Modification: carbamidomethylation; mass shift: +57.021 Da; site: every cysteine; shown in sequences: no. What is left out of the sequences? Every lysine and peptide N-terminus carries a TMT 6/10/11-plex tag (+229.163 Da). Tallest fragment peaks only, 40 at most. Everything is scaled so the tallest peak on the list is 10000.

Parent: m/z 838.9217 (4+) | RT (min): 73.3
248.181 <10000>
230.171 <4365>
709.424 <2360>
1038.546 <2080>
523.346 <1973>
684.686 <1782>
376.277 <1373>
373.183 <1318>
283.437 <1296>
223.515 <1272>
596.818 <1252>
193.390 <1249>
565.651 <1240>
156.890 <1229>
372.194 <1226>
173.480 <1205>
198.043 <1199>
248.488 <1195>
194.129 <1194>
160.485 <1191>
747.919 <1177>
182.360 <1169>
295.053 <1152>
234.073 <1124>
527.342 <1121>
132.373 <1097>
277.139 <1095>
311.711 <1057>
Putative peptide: unknown
Measured neutral mass: 3351.658 Da

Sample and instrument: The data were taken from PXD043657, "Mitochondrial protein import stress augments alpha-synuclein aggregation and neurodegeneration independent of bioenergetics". In terms of species, the sample is from Mus musculus. The sample: material: spinal cord, Triton X-100 insoluble fraction; extract: 0.5% Triton X-100 insoluble fraction. The sample was digested using trypsin. Mass spectrometer used: Orbitrap Fusion Lumos.